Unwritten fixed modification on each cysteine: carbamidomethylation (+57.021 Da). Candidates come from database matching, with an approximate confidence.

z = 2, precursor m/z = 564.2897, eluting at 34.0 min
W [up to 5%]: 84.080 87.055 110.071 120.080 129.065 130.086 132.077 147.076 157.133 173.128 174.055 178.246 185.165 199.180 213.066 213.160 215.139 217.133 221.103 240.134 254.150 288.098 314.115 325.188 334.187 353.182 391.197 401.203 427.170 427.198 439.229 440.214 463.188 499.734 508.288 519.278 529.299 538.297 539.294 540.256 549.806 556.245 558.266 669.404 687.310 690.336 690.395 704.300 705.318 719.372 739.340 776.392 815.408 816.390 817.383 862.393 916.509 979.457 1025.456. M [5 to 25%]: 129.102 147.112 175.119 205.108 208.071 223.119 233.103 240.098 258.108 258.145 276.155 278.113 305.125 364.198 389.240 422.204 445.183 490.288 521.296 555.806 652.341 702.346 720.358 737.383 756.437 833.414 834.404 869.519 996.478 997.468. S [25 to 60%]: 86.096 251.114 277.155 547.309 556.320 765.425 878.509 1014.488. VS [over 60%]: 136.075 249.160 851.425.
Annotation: imm. K-17 = 84.080, imm. L/I = 86.096, imm. N = 87.055, y1-18 = 129.102, y1-17 = 130.086, imm. Y = 136.075, y1 = 147.112, internal TL = 215.139, a2 = 249.160, y2-18 = 258.145, y2 = 276.155, b2 = 277.155, internal YN = 278.113, internal NW[+3.9949] = 305.125, y3 = 389.240, b3 = 391.197, internal GTLE = 401.203, y4 = 490.288, y5-18 = 529.299, y5 = 547.309, y6-18 = 719.372, y6-17 = 720.358, y6 = 737.383, b6 = 739.340, y7-18 = 833.414, y7 = 851.425, y8-18 = 996.478, y8-17 = 997.468, y8 = 1014.488
Rank 1: IYNW[+3.9949]GTLEK, probability 90%
Mods: oxidation to kynurenine on W4 | Formula: C52H78N12O16 | Mass error: -0.9 ppm | Matched intensity: 57% | Cleavages seen: 8 of 8 | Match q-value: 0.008 | Neutral mass: 1126.565 Da | Residues the ladder does not order: none

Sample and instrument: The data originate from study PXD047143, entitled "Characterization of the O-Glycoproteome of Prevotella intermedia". The biological material was derived from Prevotella intermedia ATCC 25611 = DSM 20706. The sample: strain: ATCC 25611. The peptides come from proteins digested with trypsin. Mass spectrometer: Orbitrap Fusion Lumos.